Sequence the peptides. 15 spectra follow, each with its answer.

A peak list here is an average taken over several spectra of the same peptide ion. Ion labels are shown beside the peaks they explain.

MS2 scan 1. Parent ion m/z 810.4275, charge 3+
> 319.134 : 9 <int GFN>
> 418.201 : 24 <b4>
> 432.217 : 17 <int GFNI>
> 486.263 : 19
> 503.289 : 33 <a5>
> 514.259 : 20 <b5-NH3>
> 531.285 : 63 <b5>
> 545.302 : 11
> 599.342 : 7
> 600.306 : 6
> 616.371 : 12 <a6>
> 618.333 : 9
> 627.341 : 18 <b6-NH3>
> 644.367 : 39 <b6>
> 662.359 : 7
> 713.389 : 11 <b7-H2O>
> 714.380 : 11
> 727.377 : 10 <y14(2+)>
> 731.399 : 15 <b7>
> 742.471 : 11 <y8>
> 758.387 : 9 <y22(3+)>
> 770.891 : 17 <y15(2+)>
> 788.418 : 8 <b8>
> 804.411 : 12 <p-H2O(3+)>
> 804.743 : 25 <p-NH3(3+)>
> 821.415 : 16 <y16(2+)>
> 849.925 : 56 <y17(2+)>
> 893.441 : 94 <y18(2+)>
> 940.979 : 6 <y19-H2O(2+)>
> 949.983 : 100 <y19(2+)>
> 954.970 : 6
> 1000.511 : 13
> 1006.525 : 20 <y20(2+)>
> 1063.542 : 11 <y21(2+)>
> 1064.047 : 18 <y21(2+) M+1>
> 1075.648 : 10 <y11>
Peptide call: VGFNILSGTSMSC(cam)PHVAGVAALIK - 0.90
Modifications: carbamidomethylation on C13
Calculated monoisotopic mass: 2428.2607 Da

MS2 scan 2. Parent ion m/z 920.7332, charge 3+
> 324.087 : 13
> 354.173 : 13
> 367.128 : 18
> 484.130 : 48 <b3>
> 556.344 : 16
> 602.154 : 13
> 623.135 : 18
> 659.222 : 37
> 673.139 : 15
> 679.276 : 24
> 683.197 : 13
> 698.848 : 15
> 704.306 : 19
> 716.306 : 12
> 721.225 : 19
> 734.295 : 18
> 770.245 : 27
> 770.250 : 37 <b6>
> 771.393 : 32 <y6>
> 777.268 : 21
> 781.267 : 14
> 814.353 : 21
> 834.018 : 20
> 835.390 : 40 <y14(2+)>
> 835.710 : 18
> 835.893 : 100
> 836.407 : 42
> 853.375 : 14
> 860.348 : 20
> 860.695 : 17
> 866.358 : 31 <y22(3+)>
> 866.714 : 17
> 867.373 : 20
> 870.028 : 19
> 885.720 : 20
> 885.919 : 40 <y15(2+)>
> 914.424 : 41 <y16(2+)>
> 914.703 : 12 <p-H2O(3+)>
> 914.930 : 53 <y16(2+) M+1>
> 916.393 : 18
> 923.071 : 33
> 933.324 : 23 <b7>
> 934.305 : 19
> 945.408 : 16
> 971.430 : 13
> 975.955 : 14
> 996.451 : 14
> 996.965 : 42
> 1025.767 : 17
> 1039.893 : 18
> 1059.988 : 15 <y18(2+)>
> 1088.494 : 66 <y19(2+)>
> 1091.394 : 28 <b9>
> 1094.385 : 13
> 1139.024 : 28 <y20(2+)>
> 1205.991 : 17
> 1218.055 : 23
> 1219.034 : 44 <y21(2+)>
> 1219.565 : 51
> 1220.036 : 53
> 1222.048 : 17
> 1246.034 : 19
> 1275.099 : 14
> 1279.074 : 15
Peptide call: YC(cam)C(cam)TGQYGTPATC(cam)RPTN(deam)YSQVFK - 0.85
Modifications: carbamidomethylation on C2, carbamidomethylation on C3, carbamidomethylation on C13 and deamidation on N17
Calculated monoisotopic mass: 2759.1778 Da

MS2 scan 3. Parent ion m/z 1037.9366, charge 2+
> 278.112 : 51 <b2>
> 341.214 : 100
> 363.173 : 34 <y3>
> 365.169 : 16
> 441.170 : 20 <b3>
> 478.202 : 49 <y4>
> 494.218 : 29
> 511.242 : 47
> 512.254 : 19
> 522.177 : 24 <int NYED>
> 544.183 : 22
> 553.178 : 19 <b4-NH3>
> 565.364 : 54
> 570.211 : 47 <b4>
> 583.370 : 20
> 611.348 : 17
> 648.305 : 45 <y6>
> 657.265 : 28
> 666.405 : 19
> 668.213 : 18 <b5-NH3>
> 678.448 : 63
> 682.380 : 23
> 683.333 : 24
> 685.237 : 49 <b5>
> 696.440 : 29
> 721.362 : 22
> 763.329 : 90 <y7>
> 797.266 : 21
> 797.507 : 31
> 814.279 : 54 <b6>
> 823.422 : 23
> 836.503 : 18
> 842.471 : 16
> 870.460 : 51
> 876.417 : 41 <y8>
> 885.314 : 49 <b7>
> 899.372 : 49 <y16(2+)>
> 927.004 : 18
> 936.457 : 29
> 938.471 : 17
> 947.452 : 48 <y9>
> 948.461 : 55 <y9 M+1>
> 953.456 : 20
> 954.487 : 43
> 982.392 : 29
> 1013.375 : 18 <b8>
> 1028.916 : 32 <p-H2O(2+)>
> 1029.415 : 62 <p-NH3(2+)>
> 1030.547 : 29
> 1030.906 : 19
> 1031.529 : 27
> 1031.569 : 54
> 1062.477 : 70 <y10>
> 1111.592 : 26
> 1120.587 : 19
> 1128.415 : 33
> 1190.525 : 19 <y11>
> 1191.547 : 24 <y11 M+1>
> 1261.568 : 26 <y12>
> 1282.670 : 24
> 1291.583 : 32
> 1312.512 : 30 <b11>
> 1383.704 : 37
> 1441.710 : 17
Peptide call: YNYEDEAQDAIDGLDGMR - 0.99
Modifications: none
Calculated monoisotopic mass: 2073.8586 Da

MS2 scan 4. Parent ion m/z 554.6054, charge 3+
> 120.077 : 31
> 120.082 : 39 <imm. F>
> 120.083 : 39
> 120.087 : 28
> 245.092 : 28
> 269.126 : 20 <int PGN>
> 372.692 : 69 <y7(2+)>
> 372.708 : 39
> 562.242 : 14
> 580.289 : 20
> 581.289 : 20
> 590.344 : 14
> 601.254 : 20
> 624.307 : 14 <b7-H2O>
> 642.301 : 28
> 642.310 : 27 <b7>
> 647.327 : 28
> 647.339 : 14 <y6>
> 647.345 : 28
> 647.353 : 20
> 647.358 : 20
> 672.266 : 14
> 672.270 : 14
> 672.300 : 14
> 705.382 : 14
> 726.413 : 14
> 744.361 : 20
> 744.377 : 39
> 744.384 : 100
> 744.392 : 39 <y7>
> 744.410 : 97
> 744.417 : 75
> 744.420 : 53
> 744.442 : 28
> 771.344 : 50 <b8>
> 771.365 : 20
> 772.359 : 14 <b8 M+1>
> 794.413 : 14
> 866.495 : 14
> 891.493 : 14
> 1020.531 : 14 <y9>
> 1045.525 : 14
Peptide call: VAGEVADEFPGNESIK - 0.90
Modifications: none
Calculated monoisotopic mass: 1660.7944 Da

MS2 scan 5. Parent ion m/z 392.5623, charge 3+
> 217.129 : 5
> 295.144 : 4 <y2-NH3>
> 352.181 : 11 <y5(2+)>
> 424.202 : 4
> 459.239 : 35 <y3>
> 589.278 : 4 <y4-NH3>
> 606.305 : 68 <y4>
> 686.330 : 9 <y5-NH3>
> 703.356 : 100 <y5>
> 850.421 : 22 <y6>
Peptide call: VILFPFFHR - 0.99
Modifications: none
Calculated monoisotopic mass: 1174.6651 Da

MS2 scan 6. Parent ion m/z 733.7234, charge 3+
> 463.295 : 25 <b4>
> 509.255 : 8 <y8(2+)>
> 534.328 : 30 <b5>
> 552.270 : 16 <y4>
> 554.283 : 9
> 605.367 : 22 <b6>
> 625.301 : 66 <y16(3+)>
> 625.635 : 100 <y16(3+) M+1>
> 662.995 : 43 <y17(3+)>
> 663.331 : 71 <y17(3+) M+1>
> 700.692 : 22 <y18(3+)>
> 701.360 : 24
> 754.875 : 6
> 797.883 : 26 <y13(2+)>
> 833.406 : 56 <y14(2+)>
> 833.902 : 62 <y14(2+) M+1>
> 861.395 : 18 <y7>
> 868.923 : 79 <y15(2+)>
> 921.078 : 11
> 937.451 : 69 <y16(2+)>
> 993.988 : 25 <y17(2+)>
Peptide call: VLIHAASVVYERPPDFTER - 0.90
Modifications: none
Calculated monoisotopic mass: 2198.1484 Da

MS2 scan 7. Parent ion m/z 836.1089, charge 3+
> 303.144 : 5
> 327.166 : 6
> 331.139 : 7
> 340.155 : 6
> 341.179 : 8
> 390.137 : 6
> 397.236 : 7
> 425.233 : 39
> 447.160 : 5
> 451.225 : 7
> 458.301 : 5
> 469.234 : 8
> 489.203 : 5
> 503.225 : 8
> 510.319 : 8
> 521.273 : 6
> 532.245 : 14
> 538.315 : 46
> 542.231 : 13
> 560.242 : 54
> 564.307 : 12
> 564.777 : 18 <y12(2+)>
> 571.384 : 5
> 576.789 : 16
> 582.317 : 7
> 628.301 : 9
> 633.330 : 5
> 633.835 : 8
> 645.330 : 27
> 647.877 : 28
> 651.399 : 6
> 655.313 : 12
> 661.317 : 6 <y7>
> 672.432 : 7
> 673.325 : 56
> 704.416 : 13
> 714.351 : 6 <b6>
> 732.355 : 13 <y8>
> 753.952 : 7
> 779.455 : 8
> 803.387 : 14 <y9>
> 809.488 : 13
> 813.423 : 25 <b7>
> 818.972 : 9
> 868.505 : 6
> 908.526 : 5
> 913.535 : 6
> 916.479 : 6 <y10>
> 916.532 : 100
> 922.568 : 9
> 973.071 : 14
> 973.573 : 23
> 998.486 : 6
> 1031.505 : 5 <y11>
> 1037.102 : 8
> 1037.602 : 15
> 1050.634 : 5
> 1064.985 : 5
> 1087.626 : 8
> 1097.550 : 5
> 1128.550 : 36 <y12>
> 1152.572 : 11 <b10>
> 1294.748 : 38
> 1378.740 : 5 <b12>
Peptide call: WPVSIMVPNQIIPDLAASAAAADR - 0.90
Modifications: none
Calculated monoisotopic mass: 2505.3050 Da

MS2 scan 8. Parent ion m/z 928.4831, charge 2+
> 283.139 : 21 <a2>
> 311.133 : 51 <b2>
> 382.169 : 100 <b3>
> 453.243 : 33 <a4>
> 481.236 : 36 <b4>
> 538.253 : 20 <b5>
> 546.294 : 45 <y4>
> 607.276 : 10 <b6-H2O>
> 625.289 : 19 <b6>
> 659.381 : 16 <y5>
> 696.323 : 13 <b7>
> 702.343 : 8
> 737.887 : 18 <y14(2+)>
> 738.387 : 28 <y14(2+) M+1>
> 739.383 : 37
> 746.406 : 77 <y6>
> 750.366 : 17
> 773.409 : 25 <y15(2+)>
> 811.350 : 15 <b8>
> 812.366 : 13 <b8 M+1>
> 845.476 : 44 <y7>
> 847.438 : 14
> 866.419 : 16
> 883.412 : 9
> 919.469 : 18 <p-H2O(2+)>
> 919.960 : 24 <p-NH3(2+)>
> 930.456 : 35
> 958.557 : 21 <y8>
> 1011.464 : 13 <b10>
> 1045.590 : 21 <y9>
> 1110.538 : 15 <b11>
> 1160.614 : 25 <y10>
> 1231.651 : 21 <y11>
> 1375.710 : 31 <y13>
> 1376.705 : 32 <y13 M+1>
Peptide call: YFAVGSADSLVSLWNVK - 0.99
Modifications: none
Calculated monoisotopic mass: 1854.9516 Da

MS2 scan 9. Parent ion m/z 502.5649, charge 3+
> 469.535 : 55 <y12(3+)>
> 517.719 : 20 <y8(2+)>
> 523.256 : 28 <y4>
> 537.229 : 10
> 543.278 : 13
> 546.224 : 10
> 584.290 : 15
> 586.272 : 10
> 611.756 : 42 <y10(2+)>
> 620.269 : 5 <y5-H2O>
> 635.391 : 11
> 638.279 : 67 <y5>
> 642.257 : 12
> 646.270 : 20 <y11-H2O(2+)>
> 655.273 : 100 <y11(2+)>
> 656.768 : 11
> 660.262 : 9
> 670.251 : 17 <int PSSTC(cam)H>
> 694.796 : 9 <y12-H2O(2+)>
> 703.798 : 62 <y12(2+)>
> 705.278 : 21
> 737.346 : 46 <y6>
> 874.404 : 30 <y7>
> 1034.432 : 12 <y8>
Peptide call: VPSSTC(cam)HVDSFNR - 0.99
Modifications: carbamidomethylation on C6
Calculated monoisotopic mass: 1504.6729 Da

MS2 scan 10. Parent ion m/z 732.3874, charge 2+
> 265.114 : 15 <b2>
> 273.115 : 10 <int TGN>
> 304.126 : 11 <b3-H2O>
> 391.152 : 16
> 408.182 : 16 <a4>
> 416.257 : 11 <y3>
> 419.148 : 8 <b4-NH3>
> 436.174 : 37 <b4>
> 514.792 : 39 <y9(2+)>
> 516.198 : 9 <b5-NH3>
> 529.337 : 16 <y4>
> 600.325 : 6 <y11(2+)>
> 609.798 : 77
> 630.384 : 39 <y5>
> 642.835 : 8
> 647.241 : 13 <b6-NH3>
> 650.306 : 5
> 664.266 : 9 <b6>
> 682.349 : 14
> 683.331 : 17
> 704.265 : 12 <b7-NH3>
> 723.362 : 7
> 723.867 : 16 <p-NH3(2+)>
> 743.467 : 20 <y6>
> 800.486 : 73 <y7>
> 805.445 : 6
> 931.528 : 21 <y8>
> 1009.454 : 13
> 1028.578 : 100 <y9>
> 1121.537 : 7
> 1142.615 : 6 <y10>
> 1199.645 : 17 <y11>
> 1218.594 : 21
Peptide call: YTGNPMGLTLLQR - 0.99
Modifications: none
Calculated monoisotopic mass: 1462.7602 Da

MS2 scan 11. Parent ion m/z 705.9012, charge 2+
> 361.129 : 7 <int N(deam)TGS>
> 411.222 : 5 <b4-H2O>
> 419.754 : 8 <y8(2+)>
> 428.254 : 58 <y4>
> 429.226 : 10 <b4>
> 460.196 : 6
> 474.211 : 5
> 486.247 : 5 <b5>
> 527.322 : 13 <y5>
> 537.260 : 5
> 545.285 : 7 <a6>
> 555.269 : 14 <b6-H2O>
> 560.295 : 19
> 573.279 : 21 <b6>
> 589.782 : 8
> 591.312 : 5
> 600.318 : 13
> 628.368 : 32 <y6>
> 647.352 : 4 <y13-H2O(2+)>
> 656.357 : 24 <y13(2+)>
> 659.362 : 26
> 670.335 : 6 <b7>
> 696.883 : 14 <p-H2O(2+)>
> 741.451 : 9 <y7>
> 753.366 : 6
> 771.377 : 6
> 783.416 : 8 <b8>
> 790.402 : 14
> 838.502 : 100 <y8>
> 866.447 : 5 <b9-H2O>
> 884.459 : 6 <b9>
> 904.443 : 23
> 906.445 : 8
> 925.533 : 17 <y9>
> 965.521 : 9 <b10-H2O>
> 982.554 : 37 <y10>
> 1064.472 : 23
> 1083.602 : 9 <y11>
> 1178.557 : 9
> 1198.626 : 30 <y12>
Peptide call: VLN(deam)TGSPITVPVGR - 0.99
Modifications: deamidation on N3
Calculated monoisotopic mass: 1409.7878 Da
Taxon: Zea mays

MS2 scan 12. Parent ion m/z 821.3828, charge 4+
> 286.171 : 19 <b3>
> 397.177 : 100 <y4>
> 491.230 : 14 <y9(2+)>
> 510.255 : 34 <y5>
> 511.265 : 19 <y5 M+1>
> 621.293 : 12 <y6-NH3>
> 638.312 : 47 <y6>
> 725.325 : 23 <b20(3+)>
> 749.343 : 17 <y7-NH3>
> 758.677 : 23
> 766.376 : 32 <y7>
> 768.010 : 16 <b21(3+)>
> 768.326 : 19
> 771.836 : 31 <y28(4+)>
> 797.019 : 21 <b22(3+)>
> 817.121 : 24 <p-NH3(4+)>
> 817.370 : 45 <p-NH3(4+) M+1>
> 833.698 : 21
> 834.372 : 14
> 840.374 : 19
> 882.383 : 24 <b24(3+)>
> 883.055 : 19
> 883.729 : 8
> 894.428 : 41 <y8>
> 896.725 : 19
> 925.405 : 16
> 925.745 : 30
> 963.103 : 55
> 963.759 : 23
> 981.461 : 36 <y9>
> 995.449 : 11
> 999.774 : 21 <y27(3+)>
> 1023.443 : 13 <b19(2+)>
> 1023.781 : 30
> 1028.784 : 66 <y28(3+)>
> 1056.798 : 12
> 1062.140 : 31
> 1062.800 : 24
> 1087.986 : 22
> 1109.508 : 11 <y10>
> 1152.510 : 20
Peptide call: VVSPSSAHNDVANSHHQFMQQSQQQLPSGH - 0.90
Modifications: none
Calculated monoisotopic mass: 3281.5021 Da

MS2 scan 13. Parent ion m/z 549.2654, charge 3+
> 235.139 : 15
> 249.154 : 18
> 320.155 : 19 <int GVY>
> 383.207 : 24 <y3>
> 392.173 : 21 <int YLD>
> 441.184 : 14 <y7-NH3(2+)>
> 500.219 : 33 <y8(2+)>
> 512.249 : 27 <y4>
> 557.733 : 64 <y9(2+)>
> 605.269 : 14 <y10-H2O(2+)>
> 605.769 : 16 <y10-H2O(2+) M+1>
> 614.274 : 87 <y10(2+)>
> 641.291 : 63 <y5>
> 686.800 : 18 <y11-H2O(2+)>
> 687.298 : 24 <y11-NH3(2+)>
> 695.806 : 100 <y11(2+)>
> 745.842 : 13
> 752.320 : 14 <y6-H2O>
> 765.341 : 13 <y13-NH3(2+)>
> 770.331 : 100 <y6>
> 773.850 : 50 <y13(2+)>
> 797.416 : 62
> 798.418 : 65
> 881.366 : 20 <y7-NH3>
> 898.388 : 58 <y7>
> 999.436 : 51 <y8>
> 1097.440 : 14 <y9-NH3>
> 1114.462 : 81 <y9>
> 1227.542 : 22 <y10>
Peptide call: VGVYLDTQEEEHAR - 0.99
Modifications: none
Calculated monoisotopic mass: 1644.7744 Da

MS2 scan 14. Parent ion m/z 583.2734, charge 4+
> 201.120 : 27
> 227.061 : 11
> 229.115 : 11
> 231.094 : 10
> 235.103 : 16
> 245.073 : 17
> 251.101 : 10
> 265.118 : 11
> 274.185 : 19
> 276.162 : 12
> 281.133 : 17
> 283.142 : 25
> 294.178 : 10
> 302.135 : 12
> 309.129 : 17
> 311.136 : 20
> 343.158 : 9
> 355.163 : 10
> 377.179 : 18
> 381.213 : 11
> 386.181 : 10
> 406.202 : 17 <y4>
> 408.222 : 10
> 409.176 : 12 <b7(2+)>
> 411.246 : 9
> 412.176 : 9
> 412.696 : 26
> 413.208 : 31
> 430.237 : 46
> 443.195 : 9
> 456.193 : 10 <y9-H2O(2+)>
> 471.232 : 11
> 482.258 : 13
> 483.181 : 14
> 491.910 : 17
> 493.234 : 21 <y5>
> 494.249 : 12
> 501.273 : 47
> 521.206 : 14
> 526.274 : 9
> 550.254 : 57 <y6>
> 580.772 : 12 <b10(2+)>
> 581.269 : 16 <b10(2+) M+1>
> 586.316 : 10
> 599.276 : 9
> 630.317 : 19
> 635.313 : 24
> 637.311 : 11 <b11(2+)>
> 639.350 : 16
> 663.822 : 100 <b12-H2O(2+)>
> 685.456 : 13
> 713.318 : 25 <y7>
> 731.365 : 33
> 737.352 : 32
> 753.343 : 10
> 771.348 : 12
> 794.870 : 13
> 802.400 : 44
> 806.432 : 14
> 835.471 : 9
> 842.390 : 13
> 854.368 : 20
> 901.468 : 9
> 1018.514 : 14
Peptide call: YKSEGHDMVIIAGSEYGSGSSR - 0.90
Modifications: none
Calculated monoisotopic mass: 2329.0645 Da

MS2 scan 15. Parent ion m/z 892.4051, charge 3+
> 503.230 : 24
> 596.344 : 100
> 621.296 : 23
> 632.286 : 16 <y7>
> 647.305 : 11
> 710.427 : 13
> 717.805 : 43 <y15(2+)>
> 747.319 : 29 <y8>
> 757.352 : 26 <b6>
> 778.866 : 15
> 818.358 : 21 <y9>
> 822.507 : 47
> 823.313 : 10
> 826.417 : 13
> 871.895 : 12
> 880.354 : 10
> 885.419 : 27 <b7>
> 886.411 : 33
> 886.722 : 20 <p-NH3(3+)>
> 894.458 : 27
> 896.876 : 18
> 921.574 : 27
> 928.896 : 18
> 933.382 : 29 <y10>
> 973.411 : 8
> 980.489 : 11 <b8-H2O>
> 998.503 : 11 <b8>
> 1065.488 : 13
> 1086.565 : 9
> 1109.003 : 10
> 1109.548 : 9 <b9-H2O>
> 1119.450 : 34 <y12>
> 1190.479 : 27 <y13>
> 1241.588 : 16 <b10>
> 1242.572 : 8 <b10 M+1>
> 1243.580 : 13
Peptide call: WSWSPLQLENPFADADADDGQGAGK - 0.90
Modifications: none
Calculated monoisotopic mass: 2674.1936 Da

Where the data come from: organism=Zea mays. Fragment ions were generated by CID.